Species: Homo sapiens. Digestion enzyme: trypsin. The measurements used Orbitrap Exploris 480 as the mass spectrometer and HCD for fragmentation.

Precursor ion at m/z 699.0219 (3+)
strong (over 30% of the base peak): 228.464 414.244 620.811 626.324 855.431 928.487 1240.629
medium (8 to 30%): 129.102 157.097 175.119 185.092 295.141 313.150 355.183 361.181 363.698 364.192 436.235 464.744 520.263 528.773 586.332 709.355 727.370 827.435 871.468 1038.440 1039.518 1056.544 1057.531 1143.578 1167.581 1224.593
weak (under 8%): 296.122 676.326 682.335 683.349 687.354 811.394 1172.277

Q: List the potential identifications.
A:
1) RGSLPDTQPSQGPSTPKGER: near certain

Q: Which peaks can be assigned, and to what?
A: 157.097 (int PS-28), 175.119 (y1), 185.092 (int PS), 295.141 (int QPS-18), 313.150 (int QPS), 355.183 (b7-18^2), 361.181 (y3), 364.192 (b7^2), 414.244 (b4), 436.235 (y8^2), 464.744 (y9^2), 520.263 (b10^2), 528.773 (y10^2), 586.332 (y5), 620.811 (y12^2), 626.324 (b6), 676.326 (y13-17^2), 709.355 (b7-18), 727.370 (b7), 827.435 (a8), 855.431 (b8), 871.468 (y8), 928.487 (y9), 1039.518 (b10), 1056.544 (y10), 1143.578 (y11), 1167.581 (b11), 1224.593 (b12), 1240.629 (y12)